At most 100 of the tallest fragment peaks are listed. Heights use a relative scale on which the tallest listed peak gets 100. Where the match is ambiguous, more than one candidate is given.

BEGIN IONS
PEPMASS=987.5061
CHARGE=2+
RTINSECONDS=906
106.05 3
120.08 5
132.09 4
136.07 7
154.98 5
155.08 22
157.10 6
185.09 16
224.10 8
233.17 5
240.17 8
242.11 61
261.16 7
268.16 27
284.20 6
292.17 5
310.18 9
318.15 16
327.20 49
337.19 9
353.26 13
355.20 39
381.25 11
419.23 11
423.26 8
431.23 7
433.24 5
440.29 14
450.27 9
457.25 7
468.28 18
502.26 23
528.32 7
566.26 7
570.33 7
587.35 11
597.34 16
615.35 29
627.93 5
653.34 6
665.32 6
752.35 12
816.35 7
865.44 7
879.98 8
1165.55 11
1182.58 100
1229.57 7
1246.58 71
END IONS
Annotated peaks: 419.23 = y4+, 566.26 = y5+ +M(+15.99), 816.35 = y7+ +SY, 1246.58 = y11+, 185.09 = b2+ +SP, 242.11 = b3+ +G, 355.20 = b4+ +I, 468.28 = b5+ +I, 615.35 = b6+ +F, 502.26 = y5-CH4SO+, 665.32 = y6-CH4SO+, 752.35 = y7-CH4SO+, 865.44 = y8-CH4SO+, 1182.58 = y11-CH4SO+, 224.10 = b3-H2O+, 337.19 = b4-H2O+, 450.27 = b5-H2O+, 597.34 = b6-H2O+, 157.10 = a2+, 327.20 = a4+, 440.29 = a5+, 587.35 = a6+, 155.08 = internal-PG, 233.17 = internal-IF-CO, 261.16 = internal-IF, 268.16 = internal-PGI, 284.20 = internal-GII, 318.15 = internal-PGY, 381.25 = internal-PGII, 431.23 = internal-IPGY, 120.08 = Imm-F, 136.07 = Imm-Y
Plausible peptides:
1. SPGIIFIPGYLSYM(+15.99)NGTK [very strong, 99%]
Modifications: oxidation on M14
Calculated monoisotopic mass: 1972.9968 Da
Precursor error: +0.4 ppm
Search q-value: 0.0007
Precursor neutral mass: 1972.998 Da

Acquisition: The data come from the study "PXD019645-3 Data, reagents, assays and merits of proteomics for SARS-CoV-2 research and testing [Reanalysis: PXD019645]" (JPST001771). Experimental condition: material: cells. The enzyme used for digestion was trypsin. The instrument was Orbitrap Fusion Lumos.